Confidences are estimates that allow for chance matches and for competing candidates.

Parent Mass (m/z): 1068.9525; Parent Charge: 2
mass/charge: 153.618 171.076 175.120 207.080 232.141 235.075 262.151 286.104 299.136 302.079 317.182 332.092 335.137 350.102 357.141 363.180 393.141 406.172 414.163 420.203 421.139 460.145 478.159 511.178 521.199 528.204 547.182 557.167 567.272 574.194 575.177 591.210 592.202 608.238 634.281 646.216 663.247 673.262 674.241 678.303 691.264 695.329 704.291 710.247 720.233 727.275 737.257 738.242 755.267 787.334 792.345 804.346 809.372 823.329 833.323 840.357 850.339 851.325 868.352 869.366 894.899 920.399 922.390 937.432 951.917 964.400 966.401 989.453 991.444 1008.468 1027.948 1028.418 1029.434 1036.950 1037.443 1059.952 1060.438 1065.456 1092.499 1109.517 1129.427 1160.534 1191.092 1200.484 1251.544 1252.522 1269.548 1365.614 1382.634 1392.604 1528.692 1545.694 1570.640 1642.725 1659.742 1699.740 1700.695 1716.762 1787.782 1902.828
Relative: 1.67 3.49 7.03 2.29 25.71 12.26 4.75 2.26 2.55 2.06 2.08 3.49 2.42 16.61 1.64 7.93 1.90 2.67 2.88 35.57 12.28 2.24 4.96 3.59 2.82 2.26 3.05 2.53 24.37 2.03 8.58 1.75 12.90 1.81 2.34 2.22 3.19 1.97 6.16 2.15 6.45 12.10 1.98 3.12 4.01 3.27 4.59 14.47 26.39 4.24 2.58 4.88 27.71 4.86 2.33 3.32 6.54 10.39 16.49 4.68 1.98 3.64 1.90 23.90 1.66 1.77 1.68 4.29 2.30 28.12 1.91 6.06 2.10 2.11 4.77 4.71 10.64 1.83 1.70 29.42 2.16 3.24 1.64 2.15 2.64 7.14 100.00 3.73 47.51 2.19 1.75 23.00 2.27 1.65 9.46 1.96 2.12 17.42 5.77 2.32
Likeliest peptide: M(+15.99)SDAGNYIC(+57.02)TAQNQFGMGR (almost certain)
PTMs: oxidation on M1 and carbamidomethylation on C9
Error: +3.8 ppm
Matched intensity: 85%
Bonds covered: 17 of 18
Protein: Basement membrane-specific heparan sulfate proteoglycan core protein (WBGene00099475, A0A8R1YA67)
Position in protein: 2111-2129
Species: Pristionchus pacificus
Matched peaks: y1 = 175.12, y2 = 232.14, y3 = 363.18, y4 = 420.20, y5 = 567.27, y6 = 695.33, y7 = 809.37, y8 = 937.43, y9 = 1008.47, y10 = 1109.52, y11 = 1269.55, y12 = 1382.63, y13 = 1545.69, y14 = 1659.74, y15 = 1716.76, y16 = 1787.78, y17 = 1902.83, y17^2+ = 951.92, b2 = 235.08, b3 = 350.10, b4 = 421.14, b5 = 478.16, b6 = 592.20, b7 = 755.27, b8 = 868.35, b10 = 1129.43, b14 = 1570.64, y6-NH3 = 678.30, y7-NH3 = 792.35, y8-NH3 = 920.40, y9-NH3 = 991.44, y10-NH3 = 1092.50, y11-H2O = 1251.54, y11-NH3 = 1252.52, y12-NH3 = 1365.61, y14-NH3 = 1642.73, y15-NH3 = 1699.74, b2-CH4SO = 171.08, b3-CH4SO = 286.10, b3-H2O = 332.09, b4-CH4SO = 357.14, b5-CH4SO = 414.16, b5-H2O = 460.15, b6-CH4SO = 528.20, b6-H2O = 574.19, b6-NH3 = 575.18, b7-CH4SO = 691.26, b7-H2O = 737.26, b7-NH3 = 738.24, b8-H2O = 850.34, b8-NH3 = 851.33, a2 = 207.08, a7 = 727.28, a8 = 840.36, parent-CH4SO^2+ = 1036.95, parent-H2O^2+ = 1059.95, parent-NH3^2+ = 1060.44, int. GNY = 335.14, int. AGNY = 406.17

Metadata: Species in the dataset: Caenorhabditis briggsae and Pristionchus pacificus. Sample details: material: whole animals (gravid adults); genotype: wild type; treatment: IgG control (rabbit IgG); time: adult; extract: immunoprecipitation. The protease here was trypsin. The peptide ions were fragmented by HCD; the mass spectrometer was Q Exactive Plus.